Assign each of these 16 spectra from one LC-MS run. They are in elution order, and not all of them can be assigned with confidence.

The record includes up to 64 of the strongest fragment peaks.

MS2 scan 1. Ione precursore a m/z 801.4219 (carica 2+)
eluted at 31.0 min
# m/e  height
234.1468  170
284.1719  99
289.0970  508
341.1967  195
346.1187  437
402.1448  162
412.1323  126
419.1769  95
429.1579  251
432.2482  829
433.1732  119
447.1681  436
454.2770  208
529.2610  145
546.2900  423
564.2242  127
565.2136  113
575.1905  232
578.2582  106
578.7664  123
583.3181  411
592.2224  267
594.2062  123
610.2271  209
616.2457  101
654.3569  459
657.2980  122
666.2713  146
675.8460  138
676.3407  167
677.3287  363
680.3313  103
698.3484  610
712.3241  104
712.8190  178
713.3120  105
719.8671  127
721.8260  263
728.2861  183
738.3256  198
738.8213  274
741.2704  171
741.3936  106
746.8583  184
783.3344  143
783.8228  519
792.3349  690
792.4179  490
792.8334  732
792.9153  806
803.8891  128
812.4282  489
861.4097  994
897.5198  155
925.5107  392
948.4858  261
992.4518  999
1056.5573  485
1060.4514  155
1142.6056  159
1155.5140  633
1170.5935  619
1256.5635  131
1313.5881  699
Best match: RPITADSAIMNPTSK [0.75]
Peak assignments: 234.1468 y2+ | 432.2482 y4+ | 546.2900 y5+ | 677.3287 y6+ | 948.4858 y9+ | 654.3569 b6+ | 741.3936 b7+ | 812.4282 b8+ | 925.5107 b9+ | 1056.5573 b10+ | 1170.5935 b11+ | 529.2610 y5-NH3+ | 675.8460 b13-H2O++ | 676.3407 b13-NH3++ | 719.8671 b14-NH3++ | 897.5198 a9+ | 1142.6056 a11+ | 792.4179 precursor-H2O++ | 792.9153 precursor-NH3++

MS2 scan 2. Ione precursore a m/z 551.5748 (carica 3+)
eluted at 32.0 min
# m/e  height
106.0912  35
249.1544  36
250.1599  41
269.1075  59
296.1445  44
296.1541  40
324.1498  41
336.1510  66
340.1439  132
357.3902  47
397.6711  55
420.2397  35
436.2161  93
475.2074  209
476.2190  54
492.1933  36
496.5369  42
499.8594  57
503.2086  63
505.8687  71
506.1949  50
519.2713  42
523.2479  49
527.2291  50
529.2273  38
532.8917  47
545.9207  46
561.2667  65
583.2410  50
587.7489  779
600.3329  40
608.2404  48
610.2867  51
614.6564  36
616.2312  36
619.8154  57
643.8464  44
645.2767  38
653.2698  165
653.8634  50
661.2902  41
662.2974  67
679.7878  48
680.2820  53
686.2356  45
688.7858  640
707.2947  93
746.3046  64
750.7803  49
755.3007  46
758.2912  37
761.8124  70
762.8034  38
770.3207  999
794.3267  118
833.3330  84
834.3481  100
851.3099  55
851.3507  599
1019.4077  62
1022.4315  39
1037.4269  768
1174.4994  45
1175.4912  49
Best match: IYAMHWGSD(-h2o)SSSSSR [0.65]; or IYAMHWGS(-h2o)DSSSSSR [0.15]; or IYAMHWGSDS(-h2o)SSSSR [0.05]
The fragments leave the site open.
Peak assignments, taking the likeliest candidate: 436.2161 y4+ | 523.2479 y5+ | 610.2867 y6+ | 707.2947 y7+ | 794.3267 y8+ | 397.6711 y8++ | 851.3507 y9+ | 1037.4269 y10+ | 1174.4994 y11+ | 587.7489 y11++ | 653.2698 y12++ | 688.7858 y13++ | 770.3207 y14++ | 833.3330 y9-H2O+ | 1019.4077 y10-H2O+ | 679.7878 y13-H2O++ | 680.2820 y13-NH3++ | 761.8124 y14-NH3++ | 269.1075 internal MH | 340.1439 internal AMH | 503.2086 internal YAMH

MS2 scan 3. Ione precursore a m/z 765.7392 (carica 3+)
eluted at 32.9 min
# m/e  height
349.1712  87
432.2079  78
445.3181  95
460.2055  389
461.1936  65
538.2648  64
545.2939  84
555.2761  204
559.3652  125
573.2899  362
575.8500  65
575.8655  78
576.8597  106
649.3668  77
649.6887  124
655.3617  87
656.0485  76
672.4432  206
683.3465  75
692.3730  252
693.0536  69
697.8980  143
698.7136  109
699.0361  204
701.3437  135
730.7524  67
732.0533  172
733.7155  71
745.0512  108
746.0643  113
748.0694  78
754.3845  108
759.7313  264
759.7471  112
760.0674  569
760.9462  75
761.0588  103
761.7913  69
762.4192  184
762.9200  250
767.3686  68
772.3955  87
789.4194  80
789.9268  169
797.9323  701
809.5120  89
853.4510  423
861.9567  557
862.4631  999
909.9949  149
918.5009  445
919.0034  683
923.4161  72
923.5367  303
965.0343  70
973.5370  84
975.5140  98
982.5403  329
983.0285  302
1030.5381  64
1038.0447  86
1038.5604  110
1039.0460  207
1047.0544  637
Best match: TTEQLQAEEDKVNHLNK(cam)LK [0.65]; or TTEQLQAEEDKVNHLNKLK(cam) [0.05]
The fragments leave the site open.
Peak assignments, taking the likeliest candidate: 445.3181 y3+ | 559.3652 y4+ | 672.4432 y5+ | 809.5120 y6+ | 923.5367 y7+ | 575.8500 y9++ | 697.8980 y11++ | 762.4192 y12++ | 797.9323 y13++ | 861.9567 y14++ | 918.5009 y15++ | 982.5403 y16++ | 655.3617 y16+++ | 1047.0544 y17++ | 732.0533 y18+++ | 460.2055 b4+ | 573.2899 b5+ | 701.3437 b6+ | 772.3955 b7+ | 789.4194 y13-NH3++ | 853.4510 y14-NH3++ | 909.9949 y15-NH3++ | 973.5370 y16-H2O++ | 1038.0447 y17-H2O++ | 555.2761 b5-H2O+ | 683.3465 b6-H2O+ | 754.3845 b7-H2O+ | 432.2079 a4+ | 545.2939 a5+ | 759.7313 precursor-H2O+++ | 760.0674 precursor-NH3+++ | 762.9200 y12++ isotope | 862.4631 y14++ isotope | 919.0034 y15++ isotope

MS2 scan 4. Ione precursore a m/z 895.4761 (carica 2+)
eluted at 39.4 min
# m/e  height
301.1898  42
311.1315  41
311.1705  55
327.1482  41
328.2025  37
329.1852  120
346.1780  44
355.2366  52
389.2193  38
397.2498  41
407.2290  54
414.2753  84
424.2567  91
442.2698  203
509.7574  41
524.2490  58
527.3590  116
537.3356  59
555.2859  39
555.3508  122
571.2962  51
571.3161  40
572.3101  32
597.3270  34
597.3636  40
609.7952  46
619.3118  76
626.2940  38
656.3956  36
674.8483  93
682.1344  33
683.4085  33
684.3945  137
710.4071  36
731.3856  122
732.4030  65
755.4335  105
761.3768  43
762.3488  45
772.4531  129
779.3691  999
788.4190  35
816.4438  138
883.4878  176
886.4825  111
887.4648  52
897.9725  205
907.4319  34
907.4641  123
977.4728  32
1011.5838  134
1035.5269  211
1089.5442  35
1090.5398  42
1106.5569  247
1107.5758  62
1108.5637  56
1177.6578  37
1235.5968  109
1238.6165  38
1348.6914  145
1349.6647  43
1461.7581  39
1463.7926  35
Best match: SAGLLLEAQKPGTYGER [0.99]
Peak assignments: 524.2490 y4+ | 779.3691 y7+ | 907.4641 y8+ | 1035.5269 y9+ | 1106.5569 y10+ | 1235.5968 y11+ | 1348.6914 y12+ | 674.8483 y12++ | 1461.7581 y13+ | 731.3856 y13++ | 816.4438 y15++ | 329.1852 b4+ | 442.2698 b5+ | 555.3508 b6+ | 684.3945 b7+ | 755.4335 b8+ | 883.4878 b9+ | 1011.5838 b10+ | 762.3488 y7-NH3+ | 509.7574 y9-NH3++ | 1089.5442 y10-NH3+ | 609.7952 y11-NH3++ | 311.1705 b4-H2O+ | 424.2567 b5-H2O+ | 537.3356 b6-H2O+ | 301.1898 a4+ | 414.2753 a5+ | 527.3590 a6+ | 656.3956 a7+ | 886.4825 precursor-H2O++ | 355.2366 internal AGLL | 1090.5398 y10-NH3+ isotope

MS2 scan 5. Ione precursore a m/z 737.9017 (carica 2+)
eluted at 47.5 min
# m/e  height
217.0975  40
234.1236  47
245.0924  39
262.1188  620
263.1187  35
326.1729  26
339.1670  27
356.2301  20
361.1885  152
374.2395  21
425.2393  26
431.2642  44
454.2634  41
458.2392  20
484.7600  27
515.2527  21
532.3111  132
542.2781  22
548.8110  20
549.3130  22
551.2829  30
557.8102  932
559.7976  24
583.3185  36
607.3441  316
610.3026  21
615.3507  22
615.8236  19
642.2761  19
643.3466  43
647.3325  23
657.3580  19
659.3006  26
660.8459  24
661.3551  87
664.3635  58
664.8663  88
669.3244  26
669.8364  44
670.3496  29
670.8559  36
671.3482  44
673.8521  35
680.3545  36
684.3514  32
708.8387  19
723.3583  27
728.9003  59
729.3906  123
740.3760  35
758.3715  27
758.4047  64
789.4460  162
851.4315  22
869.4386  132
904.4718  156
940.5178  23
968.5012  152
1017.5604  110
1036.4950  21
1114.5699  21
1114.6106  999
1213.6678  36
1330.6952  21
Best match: FNVPLDKETGQVK [0.99]
Peak assignments: 374.2395 y3+ | 431.2642 y4+ | 532.3111 y5+ | 661.3551 y6+ | 789.4460 y7+ | 904.4718 y8+ | 1017.5604 y9+ | 1114.6106 y10+ | 557.8102 y10++ | 1213.6678 y11+ | 607.3441 y11++ | 664.3635 y12++ | 262.1188 b2+ | 361.1885 b3+ | 458.2392 b4+ | 551.2829 b10++ | 356.2301 y3-H2O+ | 643.3466 y6-H2O+ | 548.8110 y10-H2O++ | 245.0924 b2-NH3+ | 669.3244 b6-NH3+ | 542.2781 b10-H2O++ | 234.1236 a2+ | 728.9003 precursor-H2O++ | 729.3906 precursor-NH3++ | 326.1729 internal PLD | 425.2393 internal VPLD | 454.2634 internal PLDK | 549.3130 y10-H2O++ isotope | 664.8663 y12++ isotope

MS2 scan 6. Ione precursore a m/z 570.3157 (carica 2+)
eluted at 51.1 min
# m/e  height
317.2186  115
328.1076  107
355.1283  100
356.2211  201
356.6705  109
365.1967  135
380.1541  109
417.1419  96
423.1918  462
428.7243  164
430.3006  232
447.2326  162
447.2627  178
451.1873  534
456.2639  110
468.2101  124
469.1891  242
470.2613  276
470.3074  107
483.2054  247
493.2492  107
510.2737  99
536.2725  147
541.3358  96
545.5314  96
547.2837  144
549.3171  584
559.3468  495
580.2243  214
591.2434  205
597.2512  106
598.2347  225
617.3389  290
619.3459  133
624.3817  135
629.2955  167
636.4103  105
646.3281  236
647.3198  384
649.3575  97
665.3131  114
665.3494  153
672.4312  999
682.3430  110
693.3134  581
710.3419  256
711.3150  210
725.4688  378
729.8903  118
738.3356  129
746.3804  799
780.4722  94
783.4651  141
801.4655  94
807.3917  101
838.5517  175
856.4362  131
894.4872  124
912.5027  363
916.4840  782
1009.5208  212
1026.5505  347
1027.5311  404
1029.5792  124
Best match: LD(-h2o)QELELIGK [0.45]; or LDQE(-h2o)LELIGK [0.40]
The fragments leave the site open.
Peak assignments, taking the likeliest candidate: 317.2186 y3+ | 430.3006 y4+ | 559.3468 y5+ | 672.4312 y6+ | 801.4655 y7+ | 1026.5505 y9+ | 468.2101 b4+ | 710.3419 b6+ | 541.3358 y5-H2O+ | 783.4651 y7-H2O+ | 912.5027 y8-NH3+ | 456.2639 y8-H2O++ | 1009.5208 y9-NH3+ | 451.1873 b4-NH3+ | 693.3134 b6-NH3+ | 682.3430 a6+ | 355.1283 internal D(-h2o)QE | 356.2211 internal LEL

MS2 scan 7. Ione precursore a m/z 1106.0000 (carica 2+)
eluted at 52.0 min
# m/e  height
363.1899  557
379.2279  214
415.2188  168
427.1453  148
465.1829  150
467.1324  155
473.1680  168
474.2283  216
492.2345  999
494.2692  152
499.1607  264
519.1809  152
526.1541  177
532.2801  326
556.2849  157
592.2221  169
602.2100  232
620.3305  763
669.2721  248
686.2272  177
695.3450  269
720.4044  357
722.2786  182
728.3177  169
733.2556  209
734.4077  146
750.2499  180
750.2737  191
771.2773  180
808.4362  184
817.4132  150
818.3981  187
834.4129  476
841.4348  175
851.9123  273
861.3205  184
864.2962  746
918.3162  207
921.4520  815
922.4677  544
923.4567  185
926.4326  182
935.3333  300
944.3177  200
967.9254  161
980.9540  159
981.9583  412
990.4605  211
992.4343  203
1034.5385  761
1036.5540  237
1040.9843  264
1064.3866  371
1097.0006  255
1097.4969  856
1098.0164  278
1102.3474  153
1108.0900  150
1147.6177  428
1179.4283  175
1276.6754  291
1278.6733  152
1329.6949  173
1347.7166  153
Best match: unidentified

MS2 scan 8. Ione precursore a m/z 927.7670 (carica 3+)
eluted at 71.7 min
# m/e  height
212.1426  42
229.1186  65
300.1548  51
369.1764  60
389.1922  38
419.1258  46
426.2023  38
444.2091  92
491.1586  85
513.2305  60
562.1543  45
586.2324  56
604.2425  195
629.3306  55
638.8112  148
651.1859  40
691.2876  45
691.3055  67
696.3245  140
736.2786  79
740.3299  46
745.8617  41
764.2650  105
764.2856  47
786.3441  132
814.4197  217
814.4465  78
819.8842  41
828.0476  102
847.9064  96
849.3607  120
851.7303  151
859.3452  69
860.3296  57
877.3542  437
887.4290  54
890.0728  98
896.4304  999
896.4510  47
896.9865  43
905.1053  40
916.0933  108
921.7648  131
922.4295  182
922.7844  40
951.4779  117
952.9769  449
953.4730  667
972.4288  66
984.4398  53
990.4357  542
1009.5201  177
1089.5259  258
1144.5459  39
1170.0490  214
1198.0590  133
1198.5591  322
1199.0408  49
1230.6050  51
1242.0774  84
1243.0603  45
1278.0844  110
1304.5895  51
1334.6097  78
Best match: IDASGC(cam)C(cam)ILPGFVDAH(ox)THPIWAGDR [0.70]
Peak assignments: 814.4197 y7+ | 951.4779 y8+ | 638.8112 y11++ | 696.3245 y12++ | 745.8617 y13++ | 847.9064 y15++ | 896.4304 y16++ | 952.9769 y17++ | 1009.5201 y18++ | 1198.0590 y21++ | 828.0476 y22+++ | 851.7303 y23+++ | 1334.6097 y24++ | 890.0728 y24+++ | 229.1186 b2+ | 300.1548 b3+ | 444.2091 b5+ | 604.2425 b6+ | 764.2650 b7+ | 877.3542 b8+ | 990.4357 b9+ | 984.4398 b18++ | 887.4290 y16-H2O++ | 369.1764 b4-H2O+ | 426.2023 b5-H2O+ | 586.2324 b6-H2O+ | 859.3452 b8-H2O+ | 972.4288 b9-H2O+ | 736.2786 a7+ | 849.3607 a8+ | 921.7648 precursor-H2O+++ | 953.4730 y17++ isotope | 1198.5591 y21++ isotope

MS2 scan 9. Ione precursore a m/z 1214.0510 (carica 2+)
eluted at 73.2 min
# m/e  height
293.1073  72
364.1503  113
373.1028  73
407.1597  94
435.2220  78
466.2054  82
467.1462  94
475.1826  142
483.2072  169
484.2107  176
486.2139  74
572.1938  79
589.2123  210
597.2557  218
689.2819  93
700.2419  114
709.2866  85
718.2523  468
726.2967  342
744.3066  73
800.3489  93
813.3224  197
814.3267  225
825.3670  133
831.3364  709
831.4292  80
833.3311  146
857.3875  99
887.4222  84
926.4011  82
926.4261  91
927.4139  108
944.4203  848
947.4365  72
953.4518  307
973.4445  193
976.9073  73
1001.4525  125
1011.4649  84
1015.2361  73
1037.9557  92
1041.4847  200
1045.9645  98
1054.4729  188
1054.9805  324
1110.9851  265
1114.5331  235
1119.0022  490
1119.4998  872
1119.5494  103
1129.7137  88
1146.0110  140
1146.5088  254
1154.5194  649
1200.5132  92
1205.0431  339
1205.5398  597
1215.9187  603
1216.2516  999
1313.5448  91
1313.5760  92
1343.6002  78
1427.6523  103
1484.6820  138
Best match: no reliable match

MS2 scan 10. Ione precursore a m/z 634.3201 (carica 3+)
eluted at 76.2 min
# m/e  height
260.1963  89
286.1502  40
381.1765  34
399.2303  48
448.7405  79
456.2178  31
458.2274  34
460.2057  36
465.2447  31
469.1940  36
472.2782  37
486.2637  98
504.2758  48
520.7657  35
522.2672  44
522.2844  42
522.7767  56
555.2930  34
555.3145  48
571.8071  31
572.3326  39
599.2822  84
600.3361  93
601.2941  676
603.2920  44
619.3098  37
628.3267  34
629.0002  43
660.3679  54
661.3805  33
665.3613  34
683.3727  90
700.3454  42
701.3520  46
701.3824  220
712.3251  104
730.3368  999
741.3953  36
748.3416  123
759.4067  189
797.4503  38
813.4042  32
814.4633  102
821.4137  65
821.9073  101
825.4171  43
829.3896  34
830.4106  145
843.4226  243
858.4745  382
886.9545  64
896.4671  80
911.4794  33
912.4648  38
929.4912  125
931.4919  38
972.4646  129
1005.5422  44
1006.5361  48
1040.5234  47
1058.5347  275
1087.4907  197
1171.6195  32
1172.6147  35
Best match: none found

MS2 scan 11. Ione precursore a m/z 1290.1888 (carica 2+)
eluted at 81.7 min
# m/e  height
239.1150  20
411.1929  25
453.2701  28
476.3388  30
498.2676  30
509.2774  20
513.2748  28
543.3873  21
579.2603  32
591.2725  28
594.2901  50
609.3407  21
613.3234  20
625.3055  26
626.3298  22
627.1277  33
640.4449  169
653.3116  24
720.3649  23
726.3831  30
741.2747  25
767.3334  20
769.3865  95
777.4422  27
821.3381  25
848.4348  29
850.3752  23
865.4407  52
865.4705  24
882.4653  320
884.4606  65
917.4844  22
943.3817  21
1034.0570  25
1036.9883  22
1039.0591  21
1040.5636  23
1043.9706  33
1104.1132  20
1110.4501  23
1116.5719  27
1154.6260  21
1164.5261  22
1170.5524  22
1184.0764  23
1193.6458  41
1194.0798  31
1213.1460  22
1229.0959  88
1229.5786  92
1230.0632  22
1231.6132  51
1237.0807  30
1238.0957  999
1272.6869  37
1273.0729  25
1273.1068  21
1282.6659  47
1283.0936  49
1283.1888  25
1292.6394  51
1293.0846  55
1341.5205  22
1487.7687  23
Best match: unknown

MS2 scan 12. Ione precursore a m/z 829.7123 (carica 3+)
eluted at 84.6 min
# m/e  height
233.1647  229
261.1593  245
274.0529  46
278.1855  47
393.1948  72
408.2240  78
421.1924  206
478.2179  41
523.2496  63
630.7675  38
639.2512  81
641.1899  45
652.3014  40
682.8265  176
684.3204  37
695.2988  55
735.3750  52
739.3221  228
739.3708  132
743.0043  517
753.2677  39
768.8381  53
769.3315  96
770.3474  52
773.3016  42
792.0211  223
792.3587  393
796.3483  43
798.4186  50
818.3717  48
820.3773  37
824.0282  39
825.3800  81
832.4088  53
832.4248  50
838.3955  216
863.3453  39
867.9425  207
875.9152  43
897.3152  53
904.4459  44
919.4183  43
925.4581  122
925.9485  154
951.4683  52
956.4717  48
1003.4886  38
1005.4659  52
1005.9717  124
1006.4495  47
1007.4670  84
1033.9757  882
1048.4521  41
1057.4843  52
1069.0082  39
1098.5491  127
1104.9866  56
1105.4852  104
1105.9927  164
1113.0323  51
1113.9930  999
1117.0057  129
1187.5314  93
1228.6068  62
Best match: unknown

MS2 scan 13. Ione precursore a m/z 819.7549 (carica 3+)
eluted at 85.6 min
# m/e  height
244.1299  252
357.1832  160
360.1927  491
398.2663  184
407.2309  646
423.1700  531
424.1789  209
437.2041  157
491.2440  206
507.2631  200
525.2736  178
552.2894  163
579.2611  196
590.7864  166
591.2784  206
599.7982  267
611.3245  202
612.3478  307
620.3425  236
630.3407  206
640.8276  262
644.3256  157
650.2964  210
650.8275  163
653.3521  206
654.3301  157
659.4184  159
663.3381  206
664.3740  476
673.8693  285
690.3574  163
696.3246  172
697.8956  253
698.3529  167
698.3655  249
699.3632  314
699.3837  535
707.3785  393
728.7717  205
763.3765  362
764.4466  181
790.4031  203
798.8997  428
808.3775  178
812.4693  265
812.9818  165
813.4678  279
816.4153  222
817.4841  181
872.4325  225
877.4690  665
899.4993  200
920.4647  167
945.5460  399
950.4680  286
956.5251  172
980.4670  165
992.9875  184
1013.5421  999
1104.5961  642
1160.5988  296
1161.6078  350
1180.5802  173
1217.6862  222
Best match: PVYIFSQDFTVFGGSLSSVHAAK [0.99]
Peak assignments: 612.3478 y6+ | 699.3837 y7+ | 812.4693 y8+ | 899.4993 y9+ | 956.5251 y10+ | 1013.5421 y11+ | 507.2631 y11++ | 1160.5988 y12+ | 630.3407 y13++ | 992.9875 y19++ | 1180.5802 y22++ | 360.1927 b3+ | 620.3425 b5+ | 707.3785 b6+ | 950.4680 b8+ | 813.4678 y8+ isotope | 1161.6078 y12+ isotope

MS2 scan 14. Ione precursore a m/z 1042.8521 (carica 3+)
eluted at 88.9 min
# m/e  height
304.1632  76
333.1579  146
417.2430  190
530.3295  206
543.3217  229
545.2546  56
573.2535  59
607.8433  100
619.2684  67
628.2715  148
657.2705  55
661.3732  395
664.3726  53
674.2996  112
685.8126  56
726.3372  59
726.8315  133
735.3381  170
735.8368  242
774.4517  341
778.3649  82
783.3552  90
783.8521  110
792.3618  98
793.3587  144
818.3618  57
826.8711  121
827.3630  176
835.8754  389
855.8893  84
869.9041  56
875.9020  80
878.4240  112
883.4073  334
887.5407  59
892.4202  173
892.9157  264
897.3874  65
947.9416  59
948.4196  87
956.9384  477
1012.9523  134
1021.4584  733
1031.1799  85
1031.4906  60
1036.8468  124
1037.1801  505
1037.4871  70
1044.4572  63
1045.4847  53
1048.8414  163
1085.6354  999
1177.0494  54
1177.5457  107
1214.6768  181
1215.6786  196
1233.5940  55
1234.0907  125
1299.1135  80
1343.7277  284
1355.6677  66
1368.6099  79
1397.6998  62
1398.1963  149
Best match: NAFPSLHEQTELTSS(fo)LEEPTLLMLIER [0.10]; or NAFPSLHEQTELTS(fo)SLEEPTLLMLIER [0.10]; or NAFPSLHEQTELT(fo)SSLEEPTLLMLIER [0.05]; or NAFPSLHEQT(fo)ELTSSLEEPTLLMLIER [0.05]
The fragments leave the site open.
Peak assignments, taking the likeliest candidate: 304.1632 y2+ | 417.2430 y3+ | 530.3295 y4+ | 661.3732 y5+ | 774.4517 y6+ | 887.5407 y7+ | 1085.6354 y9+ | 543.3217 y9++ | 1214.6768 y10+ | 607.8433 y10++ | 1343.7277 y11+ | 1397.6998 y24++ | 333.1579 b3+ | 778.3649 b14++ | 835.8754 b15++ | 892.4202 b16++ | 956.9384 b17++ | 1021.4584 b18++ | 1177.0494 b21++ | 1233.5940 b22++ | 1299.1135 b23++ | 1355.6677 b24++ | 878.4240 b8-H2O+ | 619.2684 b11-NH3++ | 726.3372 b13-NH3++ | 826.8711 b15-H2O++ | 827.3630 b15-NH3++ | 883.4073 b16-H2O++ | 947.9416 b17-H2O++ | 948.4196 b17-NH3++ | 1012.9523 b18-NH3++ | 1036.8468 precursor-H2O+++ | 1037.1801 precursor-NH3+++ | 892.9157 b16++ isotope | 1177.5457 b21++ isotope | 1215.6786 y10+ isotope | 1234.0907 b22++ isotope | 1398.1963 y24++ isotope

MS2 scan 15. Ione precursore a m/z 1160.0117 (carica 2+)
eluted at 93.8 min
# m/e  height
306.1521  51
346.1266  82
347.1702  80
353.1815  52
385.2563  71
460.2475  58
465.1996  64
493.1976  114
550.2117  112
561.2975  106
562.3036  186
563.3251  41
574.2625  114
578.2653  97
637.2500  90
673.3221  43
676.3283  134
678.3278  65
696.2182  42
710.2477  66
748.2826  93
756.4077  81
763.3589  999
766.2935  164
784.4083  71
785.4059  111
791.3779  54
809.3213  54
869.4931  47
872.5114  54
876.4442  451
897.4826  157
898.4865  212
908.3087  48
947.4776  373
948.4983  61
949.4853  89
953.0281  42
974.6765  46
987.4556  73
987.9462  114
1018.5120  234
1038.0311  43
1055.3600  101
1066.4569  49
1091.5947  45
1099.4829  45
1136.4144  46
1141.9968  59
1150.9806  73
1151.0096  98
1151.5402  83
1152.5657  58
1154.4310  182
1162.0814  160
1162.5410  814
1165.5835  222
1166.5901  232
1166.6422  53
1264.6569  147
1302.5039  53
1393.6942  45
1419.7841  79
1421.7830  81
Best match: TEDFGSEC(cam)EVFAAISDT(fo)LDGK [0.55]
Peak assignments: 561.2975 y5+ | 676.3283 y6+ | 763.3589 y7+ | 876.4442 y8+ | 947.4776 y9+ | 1018.5120 y10+ | 1165.5835 y11+ | 1264.6569 y12+ | 1393.6942 y13+ | 987.4556 y18++ | 346.1266 b3+ | 493.1976 b4+ | 550.2117 b5+ | 637.2500 b6+ | 766.2935 b7+ | 1055.3600 b9+ | 1154.4310 b10+ | 748.2826 b7-H2O+ | 908.3087 b8-H2O+ | 1136.4144 b10-H2O+ | 465.1996 a4+ | 1151.0096 precursor-H2O++ | 1166.5901 y11+ isotope

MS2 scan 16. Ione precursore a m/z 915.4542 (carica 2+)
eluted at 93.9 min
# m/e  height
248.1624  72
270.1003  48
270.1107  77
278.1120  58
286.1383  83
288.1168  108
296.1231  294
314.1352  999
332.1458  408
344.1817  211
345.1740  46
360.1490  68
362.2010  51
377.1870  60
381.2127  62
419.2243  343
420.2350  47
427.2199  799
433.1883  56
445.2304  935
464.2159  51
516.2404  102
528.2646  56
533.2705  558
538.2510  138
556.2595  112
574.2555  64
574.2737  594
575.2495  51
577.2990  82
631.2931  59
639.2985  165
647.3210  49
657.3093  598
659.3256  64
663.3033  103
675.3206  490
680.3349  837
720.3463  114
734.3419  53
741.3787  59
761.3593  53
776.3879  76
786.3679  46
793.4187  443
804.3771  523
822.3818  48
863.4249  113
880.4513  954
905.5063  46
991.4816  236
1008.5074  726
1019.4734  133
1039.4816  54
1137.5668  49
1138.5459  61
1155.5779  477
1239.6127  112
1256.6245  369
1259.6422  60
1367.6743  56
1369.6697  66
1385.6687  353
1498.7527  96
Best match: (fo)-TTTLETFQSLFNGNTK [0.60]; or T(fo)TTLETFQSLFNGNTK [0.10]; or TT(fo)TLETFQSLFNGNTK [0.10]; or TTT(fo)LETFQSLFNGNTK [0.10]
The fragments leave the site open.
Peak assignments, taking the likeliest candidate: 248.1624 y2+ | 362.2010 y3+ | 419.2243 y4+ | 533.2705 y5+ | 680.3349 y6+ | 793.4187 y7+ | 880.4513 y8+ | 1008.5074 y9+ | 1155.5779 y10+ | 1256.6245 y11+ | 1385.6687 y12+ | 1498.7527 y13+ | 332.1458 b3+ | 445.2304 b4+ | 574.2737 b5+ | 675.3206 b6+ | 822.3818 b7+ | 345.1740 y3-NH3+ | 516.2404 y5-NH3+ | 663.3033 y6-NH3+ | 776.3879 y7-NH3+ | 863.4249 y8-NH3+ | 991.4816 y9-NH3+ | 1137.5668 y10-H2O+ | 1138.5459 y10-NH3+ | 1239.6127 y11-NH3+ | 1367.6743 y12-H2O+ | 314.1352 b3-H2O+ | 427.2199 b4-H2O+ | 556.2595 b5-H2O+ | 657.3093 b6-H2O+ | 804.3771 b7-H2O+ | 1019.4734 b9-H2O+ | 647.3210 a6+ | 344.1817 internal TLE | 464.2159 internal TFQS

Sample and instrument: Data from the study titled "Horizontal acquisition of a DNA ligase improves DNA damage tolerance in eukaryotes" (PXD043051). Origin (species): Adineta vaga. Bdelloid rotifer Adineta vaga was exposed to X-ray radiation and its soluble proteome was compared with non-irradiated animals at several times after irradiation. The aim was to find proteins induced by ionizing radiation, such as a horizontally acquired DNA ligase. The sample: material: whole animal soluble protein extract. Proteolysis was carried out with trypsin. What were the spectra measured on? timsTOF Pro.